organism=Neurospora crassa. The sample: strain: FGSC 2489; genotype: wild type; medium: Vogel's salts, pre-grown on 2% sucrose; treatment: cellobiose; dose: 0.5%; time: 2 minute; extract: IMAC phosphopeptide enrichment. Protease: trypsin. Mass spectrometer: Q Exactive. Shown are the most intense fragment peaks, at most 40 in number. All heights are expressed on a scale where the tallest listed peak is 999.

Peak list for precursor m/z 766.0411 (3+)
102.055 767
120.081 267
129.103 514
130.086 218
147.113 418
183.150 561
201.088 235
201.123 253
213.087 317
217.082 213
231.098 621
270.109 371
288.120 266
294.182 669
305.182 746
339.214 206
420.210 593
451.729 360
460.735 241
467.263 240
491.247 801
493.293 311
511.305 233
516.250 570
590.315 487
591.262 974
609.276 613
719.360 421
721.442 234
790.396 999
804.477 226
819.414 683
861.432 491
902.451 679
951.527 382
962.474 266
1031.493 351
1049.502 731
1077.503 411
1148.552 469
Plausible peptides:
1. RLS(ph)ATPITEVADTAAEVADSAK 80%
2. RLSAT(ph)PITEVADTAAEVADSAK 20%
Same sequence; the site is what is uncertain.
From protein: AMP-activated protein kinase glycogen-binding domain-containing protein (NCU06247, Q7SBR0)
Labelled peaks, taking the likeliest candidate: 790.396 [y8], 591.262 [b5-H2O], 491.247 [y5], 102.055 [imm(E)], 305.182 [y3], 1049.502 [b9], 819.414 [b7], 902.451 [b8-H2O], 231.098 [internal-TE], 609.276 [b5], 420.210 [y4], 516.250 [b9-H2O(2+)], 129.103 [y1-H2O], 861.432 [y9], 590.315 [y6], 1148.552 [p(2+)], 719.360 [y7], 147.113 [y1], 1077.503 [y11], 951.527 [b9-H3PO4], 270.109 [internal-ADT-H2O], 451.729 [b8-H2O(2+)], 1031.493 [b9-H2O], 213.087 [internal-TE-H2O], 288.120 [internal-ADT], 962.474 [y10], 201.123 [y2-NH3], 460.735 [b8(2+)], 201.088 [internal-AE], 721.442 [b7-H3PO4], 130.086 [y1-NH3], 217.082 [internal-DT], 339.214 [b3-H3PO4]